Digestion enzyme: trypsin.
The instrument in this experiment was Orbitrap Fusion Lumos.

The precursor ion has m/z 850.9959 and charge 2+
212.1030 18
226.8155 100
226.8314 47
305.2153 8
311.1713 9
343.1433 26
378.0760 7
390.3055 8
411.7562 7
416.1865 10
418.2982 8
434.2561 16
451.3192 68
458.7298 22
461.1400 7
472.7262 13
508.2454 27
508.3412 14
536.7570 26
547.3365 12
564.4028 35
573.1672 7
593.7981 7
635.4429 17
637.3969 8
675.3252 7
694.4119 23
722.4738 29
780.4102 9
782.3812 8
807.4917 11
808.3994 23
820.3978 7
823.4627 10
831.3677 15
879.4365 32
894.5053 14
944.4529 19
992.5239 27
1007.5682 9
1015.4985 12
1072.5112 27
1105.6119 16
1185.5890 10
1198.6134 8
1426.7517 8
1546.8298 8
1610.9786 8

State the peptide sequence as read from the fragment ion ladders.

From precursor m/z 850.9959 and charge 2+, the neutral mass comes to 1699.977 Da.

y series, C-terminal end first, starting from the mass of water plus a proton (19.018):
y1 451.3192: +432.3014 = K(+304.21)
y2 637.3969: +186.0777 = W
y(n) 823.4627: +186.0658 = tentatively W, or A + D, or E + G, order unknown
y(n) 894.5053: +71.0426 = A
Subtracting the last y ion from MH+: 806.48 = residues left unassigned

b ladder as read from the N-terminus, with a proton (1.007) as the base:
b1 434.2561: +433.2488 = E with the terminal +304.21
b2 547.3365: +113.0804 = L/I
b3 694.4119: +147.0754 = F
b4 807.4917: +113.0798 = L/I
b6 1007.5682: +200.0765 = tentatively A + E, order unknown
From the final b ion to the full peptide (MH+, water subtracted): 675.41 = residues left unassigned

Between the cleavages of b 1007.5682 and y 823.4627, by the precursor mass: 129.04 = E
Between the cleavages of b 1007.5682 and y 637.3969, by the precursor mass: 57.03 = G

Answer: the peptide is (+304.21)-ELFLAEGWK(+304.21), with calculated mass 1699.979 Da. Caveat: nothing in these steps tells L from I.

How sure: 99%
Peaks accounted for: 451.3192 (y1), 694.4119 (b3), 434.2561 (b1), 894.5053 (y5), 547.3365 (b2), 807.4917 (b4), 823.4627 (y4), 1007.5682 (b6), 305.2153 (tag ion), 637.3969 (y2)